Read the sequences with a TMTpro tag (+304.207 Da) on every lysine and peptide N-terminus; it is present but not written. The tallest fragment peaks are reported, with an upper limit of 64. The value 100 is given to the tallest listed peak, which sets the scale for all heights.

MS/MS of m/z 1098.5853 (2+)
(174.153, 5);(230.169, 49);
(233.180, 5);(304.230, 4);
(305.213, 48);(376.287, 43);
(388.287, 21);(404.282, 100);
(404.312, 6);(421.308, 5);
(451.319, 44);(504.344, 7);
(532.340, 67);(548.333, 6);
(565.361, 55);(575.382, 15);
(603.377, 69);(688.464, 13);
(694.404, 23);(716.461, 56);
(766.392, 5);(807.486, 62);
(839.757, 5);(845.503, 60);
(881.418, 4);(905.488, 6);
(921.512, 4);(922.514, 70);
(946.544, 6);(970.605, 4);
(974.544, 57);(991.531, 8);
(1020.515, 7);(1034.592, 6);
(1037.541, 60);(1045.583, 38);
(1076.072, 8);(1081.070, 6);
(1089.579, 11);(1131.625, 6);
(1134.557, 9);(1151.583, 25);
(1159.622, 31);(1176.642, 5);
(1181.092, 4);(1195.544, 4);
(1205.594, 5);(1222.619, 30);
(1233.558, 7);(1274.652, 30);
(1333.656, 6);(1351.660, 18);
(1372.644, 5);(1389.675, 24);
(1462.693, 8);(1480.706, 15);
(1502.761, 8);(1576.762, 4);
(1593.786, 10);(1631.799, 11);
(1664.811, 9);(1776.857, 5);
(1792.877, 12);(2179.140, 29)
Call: VQALEEANN(deam)DLENK - very high
PTMs: deamidation on N9
Elemental formula: C81[13C]14H156N20[15N]4O34
Calculated monoisotopic mass: 2195.1567 Da
Intensity explained: 86%
Bonds covered: 13 of 13
Neutral mass: 2195.156 Da
Residues the ladder does not order: none
Ion assignments: {"451.319": "y1 +K", "565.361": "y2 +N", "694.404": "y3 +E", "807.486": "y4 +L", "922.514": "y5 +D", "1037.541": "y6 +N(deam)", "1151.583": "y7 +N", "1222.619": "y8 +A", "1351.660": "y9 +E", "1480.706": "y10 +E", "1593.786": "y11 +L", "1664.811": "y12 +A", "1792.877": "y13 +Q", "404.282": "b1 +V", "532.340": "b2 +Q", "603.377": "b3 +A", "716.461": "b4 +L", "845.503": "b5 +E", "974.544": "b6 +E", "1045.583": "b7 +A", "1159.622": "b8 +N", "1274.652": "b9 +N(deam)", "1389.675": "b10 +D", "1502.761": "b11 +L", "1631.799": "b12 +E", "548.333": "y2-NH3", "905.488": "y5-NH3", "1020.515": "y6-NH3", "1134.557": "y7-NH3", "1205.594": "y8-NH3", "1333.656": "y9-H2O", "1462.693": "y10-H2O", "1576.762": "y11-NH3", "1372.644": "b10-NH3", "376.287": "a1", "504.344": "a2", "575.382": "a3", "688.464": "a4", "946.544": "a6", "1131.625": "a8", "1089.579": "precursor-H2O++", "305.213": "whole tag"}

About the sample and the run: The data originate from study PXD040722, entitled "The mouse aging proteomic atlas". This sample is of Mus musculus origin. Proteomic atlas of aging across eight mouse tissues (aorta, brain, heart, kidney, liver, lung, gastrocnemius muscle, abdominal skin) from male mice aged 6, 15, 24 and 30 months, with 4 biological replicates per age. Whole-tissue lysates and, for five tissues, a low-soluble protein-enriched fraction were analysed with TMT16plex labelling, so each multiplexed run combines all ages. Proteins were digested with trypsin. The instrument was Orbitrap Fusion Lumos.